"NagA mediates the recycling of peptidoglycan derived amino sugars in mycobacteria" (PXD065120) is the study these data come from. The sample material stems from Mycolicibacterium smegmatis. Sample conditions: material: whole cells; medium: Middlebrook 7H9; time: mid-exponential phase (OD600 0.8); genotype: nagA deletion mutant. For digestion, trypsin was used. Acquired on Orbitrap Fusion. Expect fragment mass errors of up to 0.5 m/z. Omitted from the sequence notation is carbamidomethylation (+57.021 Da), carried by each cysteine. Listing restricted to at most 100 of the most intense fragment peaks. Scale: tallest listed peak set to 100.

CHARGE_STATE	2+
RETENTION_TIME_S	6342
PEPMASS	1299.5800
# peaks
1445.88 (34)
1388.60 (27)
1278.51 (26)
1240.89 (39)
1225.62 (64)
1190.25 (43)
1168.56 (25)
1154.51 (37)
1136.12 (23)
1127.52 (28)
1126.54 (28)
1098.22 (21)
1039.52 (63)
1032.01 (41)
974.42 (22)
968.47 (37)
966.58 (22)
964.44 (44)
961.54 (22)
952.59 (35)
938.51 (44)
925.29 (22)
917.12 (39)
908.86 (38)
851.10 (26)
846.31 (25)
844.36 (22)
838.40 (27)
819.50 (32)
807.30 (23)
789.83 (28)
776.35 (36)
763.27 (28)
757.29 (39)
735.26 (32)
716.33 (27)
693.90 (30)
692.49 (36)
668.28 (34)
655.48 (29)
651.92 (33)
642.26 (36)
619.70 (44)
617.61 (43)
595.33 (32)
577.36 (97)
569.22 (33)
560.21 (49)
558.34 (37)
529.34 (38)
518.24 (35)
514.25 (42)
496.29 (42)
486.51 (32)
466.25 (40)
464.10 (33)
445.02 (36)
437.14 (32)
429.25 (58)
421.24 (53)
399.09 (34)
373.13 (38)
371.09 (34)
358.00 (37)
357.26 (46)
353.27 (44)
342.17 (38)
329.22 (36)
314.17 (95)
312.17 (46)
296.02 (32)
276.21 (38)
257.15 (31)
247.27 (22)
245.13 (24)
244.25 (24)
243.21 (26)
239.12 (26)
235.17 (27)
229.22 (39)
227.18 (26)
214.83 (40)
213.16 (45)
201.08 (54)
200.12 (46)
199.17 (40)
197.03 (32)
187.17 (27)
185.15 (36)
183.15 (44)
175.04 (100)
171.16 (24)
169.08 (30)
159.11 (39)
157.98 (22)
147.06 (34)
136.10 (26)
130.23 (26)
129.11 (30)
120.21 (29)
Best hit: LGLPTDMDYM[+15.9949]GYADAEFDGVFVR 55%; LGLPTDM[+15.9949]DYMGYADAEFDGVFVR 40%
Localization is not certain.
Taxon: Mycolicibacterium smegmatis
Observed mass: 2597.145 Da
Interpreted peaks for the first candidate: 175.04: y1; 421.24: y3; 577.36: y5; 692.49: y6; 968.47: y8; 1039.52: y9; 1154.51: y10; 1225.62: y11; 1388.60: y12; 171.16: b2; 120.21: immonium F; 136.10: immonium Y